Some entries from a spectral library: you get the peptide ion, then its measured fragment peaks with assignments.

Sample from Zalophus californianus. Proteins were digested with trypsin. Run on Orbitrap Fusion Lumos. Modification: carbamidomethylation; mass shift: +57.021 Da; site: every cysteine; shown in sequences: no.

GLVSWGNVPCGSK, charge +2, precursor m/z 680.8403
[120.081,7.2] [129.102,12.7][y1-H2O] [130.065,3.5] [130.086,3.4][y1-NH3]
[136.076,13.3] [143.118,17.9][a2] [147.113,6.9][y1] [159.092,11.2][Imm-W]
[159.113,2.4][VS-CO internal] [171.113,16.0][b2] [171.149,2.6] [173.129,2.8]
[175.119,5.2] [183.113,3.0] [185.165,4.4][LV-CO internal] [187.108,6.5][VS internal]
[197.128,2.6][VP internal] [201.123,3.3] [213.160,2.3][LV internal] [215.140,2.8]
[216.098,4.6] [225.160,4.3] [226.119,3.3] [229.119,2.6]
[242.151,2.6] [243.109,3.4] [244.166,3.9] [246.124,5.8][SW-CO internal]
[258.091,5.3][PC internal] [269.116,2.3] [270.182,8.1][b3] [274.119,5.3][SW internal]
[291.167,5.3][y3] [299.140,4.4] [312.168,3.8] [313.130,3.0][SWG-H2O internal]
[315.113,2.5][PCG internal] [331.141,2.4][SWG internal] [339.167,18.6] [339.204,2.3][b4-H2O]
[357.215,3.8][b4] [402.146,4.7][PCGS internal] [411.239,2.4] [412.201,2.5]
[420.157,2.3] [451.199,6.8][y4] [452.252,4.2] [457.233,2.3]
[494.226,2.6][y9-NH3^2] [530.241,7.1][y5-H2O] [544.255,3.6] [548.252,100.0][y5]
[586.334,9.8] [647.321,8.8][y6] [761.366,7.7][y7] [801.367,2.3][y8-NH3]
[818.387,44.7][y8] [963.534,2.4] [964.520,4.6] [965.537,6.9]
[1004.467,14.5][y9] [1073.489,2.3][y10-H2O] [1091.501,23.2][y10] [1190.558,2.3][y11]
Reliability: 0.99

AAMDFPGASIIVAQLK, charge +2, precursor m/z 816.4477
[136.075,12.5] [143.081,11.6][b2] [147.113,11.1][y1] [171.149,11.5]
[175.119,11.8] [183.149,10.8] [185.128,7.5] [187.107,9.0]
[199.144,12.4] [199.180,8.4] [211.144,9.3] [212.103,8.5]
[217.133,8.9] [226.118,11.5][PGA internal] [227.175,7.3] [229.100,7.4]
[235.108,8.8] [245.128,18.4] [247.074,22.9] [260.197,9.6][y2]
[263.102,9.1] [268.166,24.7] [274.121,8.4][b3] [286.176,12.7]
[295.142,10.7] [313.151,8.3][PGAS internal] [318.111,13.3][AMD internal] [332.208,7.4]
[334.140,22.8] [367.234,17.3] [389.149,26.0][b4] [399.260,7.4]
[405.177,15.7] [408.224,8.1] [426.234,14.3][PGASI internal] [459.293,20.6][y4]
[491.197,9.8][MDFP internal] [508.223,8.1] [539.319,14.7][PGASII internal] [548.839,11.9][y11^2]
[558.362,18.2][y5] [568.316,9.3] [638.389,13.6] [671.446,16.4][y6]
[690.354,8.4] [709.422,8.1] [784.530,7.5][y7] [799.413,7.6]
[826.417,12.3] [837.482,12.1] [871.560,14.0][y8] [876.434,7.5]
[925.490,7.6] [950.556,7.3] [989.519,13.8] [999.615,18.3][y10]
[1078.599,8.3] [1096.671,100.0][y11] [1135.623,57.7] [1243.728,8.8][y12]
[1248.705,8.4] [1282.771,12.7] [1358.760,7.7][y13] [1434.811,7.8]
Reliability: 0.99

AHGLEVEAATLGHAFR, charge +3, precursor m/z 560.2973
[143.118,11.1] [147.112,24.5] [155.081,9.2] [159.076,11.9]
[159.092,12.8] [171.076,12.1] [171.112,12.3] [173.092,13.3]
[173.128,16.4] [175.119,37.9][y1] [185.165,14.7] [188.103,19.6]
[198.087,17.6] [199.107,19.7] [199.180,17.6] [201.087,9.6]
[201.123,15.1] [209.103,16.1][b2] [216.098,25.7] [227.102,14.5]
[297.156,12.0] [303.178,9.5] [324.146,8.9] [409.237,13.3]
[416.262,20.2] [434.080,8.8] [503.290,18.2] [529.347,14.6]
[543.261,9.9] [574.332,40.3] [587.306,31.5][y5] [600.383,13.3]
[607.317,10.1][b6] [620.343,20.8] [631.354,13.3] [690.358,10.2]
[696.330,18.4] [700.389,15.2][y6] [714.425,10.6] [719.410,12.7]
[736.362,14.3][b7] [754.418,9.6] [765.422,22.2] [771.447,34.2]
[773.382,18.6] [795.396,14.0] [801.439,24.2][y7] [806.443,100.0]
[807.393,15.2][b8] [817.468,28.1] [835.431,14.5] [872.466,13.7][y8]
[878.434,8.7][b9] [886.467,10.3] [892.461,14.4] [894.465,48.1]
[905.510,61.3] [918.515,18.4] [943.509,13.2][y9] [960.509,11.2]
[1005.521,14.9] [1016.528,9.4] [1023.509,47.4] [1072.556,9.4][y10]
Reliability: 0.99